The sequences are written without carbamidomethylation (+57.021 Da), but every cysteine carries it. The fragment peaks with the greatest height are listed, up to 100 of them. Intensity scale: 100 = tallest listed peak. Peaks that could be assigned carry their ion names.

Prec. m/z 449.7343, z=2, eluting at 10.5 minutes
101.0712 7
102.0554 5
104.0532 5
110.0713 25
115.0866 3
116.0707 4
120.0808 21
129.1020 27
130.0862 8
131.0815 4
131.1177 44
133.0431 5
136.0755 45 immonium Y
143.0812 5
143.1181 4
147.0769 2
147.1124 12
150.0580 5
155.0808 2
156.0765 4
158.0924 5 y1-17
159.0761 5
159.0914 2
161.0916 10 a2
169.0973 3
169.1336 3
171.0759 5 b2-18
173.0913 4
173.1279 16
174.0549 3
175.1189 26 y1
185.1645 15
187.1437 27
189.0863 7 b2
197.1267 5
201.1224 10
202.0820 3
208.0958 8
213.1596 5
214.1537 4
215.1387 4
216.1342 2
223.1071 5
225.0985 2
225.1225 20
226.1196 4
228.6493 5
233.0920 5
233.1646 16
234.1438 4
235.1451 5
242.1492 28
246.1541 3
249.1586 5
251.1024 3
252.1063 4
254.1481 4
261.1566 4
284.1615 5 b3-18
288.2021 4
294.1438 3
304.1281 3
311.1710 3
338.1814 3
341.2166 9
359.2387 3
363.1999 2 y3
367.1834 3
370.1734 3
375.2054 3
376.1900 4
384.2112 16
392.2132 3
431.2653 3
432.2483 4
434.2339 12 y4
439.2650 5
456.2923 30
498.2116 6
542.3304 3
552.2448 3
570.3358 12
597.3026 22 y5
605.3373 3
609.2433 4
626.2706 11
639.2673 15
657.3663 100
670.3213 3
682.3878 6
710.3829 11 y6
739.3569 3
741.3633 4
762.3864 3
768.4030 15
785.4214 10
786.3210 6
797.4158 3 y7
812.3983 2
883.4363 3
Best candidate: TSLYASTR
Posterior probability: 0.95
Modified residues: none
Calculated monoisotopic mass: 897.4556 Da
Mass error: -1.7 ppm
Explained intensity: 17%
Backbone bonds with an ion: 6 of 7
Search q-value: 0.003
Precursor neutral mass: 897.454 Da
Specificity: one end was not made by the enzyme

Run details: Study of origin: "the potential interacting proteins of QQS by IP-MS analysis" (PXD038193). Sample from Arabidopsis thaliana. Sample conditions: material: anthers; time: flower stage 12-15; genotype: wild type; extract: anti-FLAG immunoprecipitation. Enzymatic digestion was performed using trypsin. MS instrument: LTQ | fragmentation: HCD.